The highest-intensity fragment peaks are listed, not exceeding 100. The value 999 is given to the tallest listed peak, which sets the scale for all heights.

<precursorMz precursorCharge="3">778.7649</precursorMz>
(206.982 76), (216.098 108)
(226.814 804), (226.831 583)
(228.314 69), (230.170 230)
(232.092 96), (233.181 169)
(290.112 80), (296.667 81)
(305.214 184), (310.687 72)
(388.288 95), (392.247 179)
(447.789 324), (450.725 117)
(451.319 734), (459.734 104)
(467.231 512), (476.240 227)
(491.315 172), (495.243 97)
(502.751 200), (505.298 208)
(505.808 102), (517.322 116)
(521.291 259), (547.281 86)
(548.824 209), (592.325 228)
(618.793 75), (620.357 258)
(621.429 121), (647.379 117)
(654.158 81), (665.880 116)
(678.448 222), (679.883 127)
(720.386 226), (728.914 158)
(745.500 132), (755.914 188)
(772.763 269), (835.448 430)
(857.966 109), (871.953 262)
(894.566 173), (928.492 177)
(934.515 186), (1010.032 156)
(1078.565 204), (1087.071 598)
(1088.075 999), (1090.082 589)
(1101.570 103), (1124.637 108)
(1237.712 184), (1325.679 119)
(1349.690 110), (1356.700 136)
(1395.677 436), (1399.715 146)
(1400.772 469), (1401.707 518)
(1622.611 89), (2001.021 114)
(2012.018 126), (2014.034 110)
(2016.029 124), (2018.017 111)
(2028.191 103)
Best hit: (tmtpro)-SVESQVYIDDK(tmtpro)SLSR (99%)
Chemical formula: C89[13C]14H170N22[15N]4O34 | Calculated monoisotopic mass: 2333.2724 Da | Error: +0.2 ppm | Matched intensity: 22% | Bonds covered: 8 of 14 | Species: Bdellovibrio bacteriovorus | Order not fixed by the main ion series: S4-Q5, I8-D9, K11-R15
Fragment matches:
intact tag 305.214
b1 392.247
y5++ 447.789
b2 491.315
y6++ 505.298
b3 620.357
prec-H2O+++ 772.763
b5 835.448
y12++ 857.966
y5 894.566
b11-NH3++ 928.492
b6 934.515
y8 1237.712
b9 1325.679
y9 1400.772

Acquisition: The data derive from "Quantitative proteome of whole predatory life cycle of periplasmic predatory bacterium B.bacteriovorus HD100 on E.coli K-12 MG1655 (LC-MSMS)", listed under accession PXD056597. Sample from Bdellovibrio bacteriovorus HD100. Sample details: strain: HD100 and K-12 MG1655; material: cell pellet; genotype: wild type; medium: Ca/HEPES buffer. The proteins were cleaved with trypsin. Instrument | Orbitrap Fusion Lumos.